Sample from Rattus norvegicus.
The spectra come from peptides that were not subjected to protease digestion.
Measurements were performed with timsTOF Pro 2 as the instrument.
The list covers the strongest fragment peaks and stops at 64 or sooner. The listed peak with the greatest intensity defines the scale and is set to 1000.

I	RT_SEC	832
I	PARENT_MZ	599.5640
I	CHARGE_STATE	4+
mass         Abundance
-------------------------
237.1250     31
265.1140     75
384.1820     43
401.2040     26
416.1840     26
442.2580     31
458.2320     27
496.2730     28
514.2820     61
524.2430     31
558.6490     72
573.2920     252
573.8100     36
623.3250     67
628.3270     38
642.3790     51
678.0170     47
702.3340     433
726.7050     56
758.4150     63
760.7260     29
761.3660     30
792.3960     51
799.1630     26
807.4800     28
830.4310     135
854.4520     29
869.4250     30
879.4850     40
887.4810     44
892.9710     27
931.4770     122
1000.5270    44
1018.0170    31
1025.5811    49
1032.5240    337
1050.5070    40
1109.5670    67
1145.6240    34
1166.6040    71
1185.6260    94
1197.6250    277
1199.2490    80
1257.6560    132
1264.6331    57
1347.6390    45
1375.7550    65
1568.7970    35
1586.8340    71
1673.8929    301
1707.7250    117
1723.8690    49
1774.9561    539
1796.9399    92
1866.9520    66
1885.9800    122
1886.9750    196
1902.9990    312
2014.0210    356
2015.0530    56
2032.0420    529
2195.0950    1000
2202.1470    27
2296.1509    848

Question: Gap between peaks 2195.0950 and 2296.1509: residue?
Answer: Peak-to-peak difference 101.0559; matches threonine (T), residue mass 101.0477.

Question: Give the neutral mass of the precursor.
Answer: Take the m/z, subtract 1.00728, multiply what remains by 4, and you get 2394.227 Da.

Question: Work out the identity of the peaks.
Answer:
| m/z | ion |
|---|---|
| 237.1250 | internal-TY-CO |
| 265.1140 | internal-TY |
| 384.1820 | y3-NH3 |
| 442.2580 | internal-AKEL |
| 573.2920 | y5 |
| 678.0170 | y18^3+ |
| 702.3340 | y6 |
| 758.4150 | y13^2+ |
| 830.4310 | y7 |
| 931.4770 | y8 |
| 1032.5240 | y9 |
| 1673.8929 | y15 |
| 1774.9561 | y16 |
| 1885.9800 | y17-NH3 |
| 1886.9750 | y17-NH3 iso1 |
| 1902.9990 | y17 |
| 2014.0210 | y18-H2O |
| 2015.0530 | y18-H2O iso1 |
| 2032.0420 | y18 |
| 2195.0950 | y19 |
| 2296.1509 | y20 |

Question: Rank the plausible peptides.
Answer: VTYEQTSAKELITTKETAPER - very strong

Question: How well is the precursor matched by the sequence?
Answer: Calculation gives m/z 599.5642, hence an error of -0.4 ppm.

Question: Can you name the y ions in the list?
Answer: y5, y6, y7, y8, y9, y13, y15, y16, y17, y18, y19 and y20.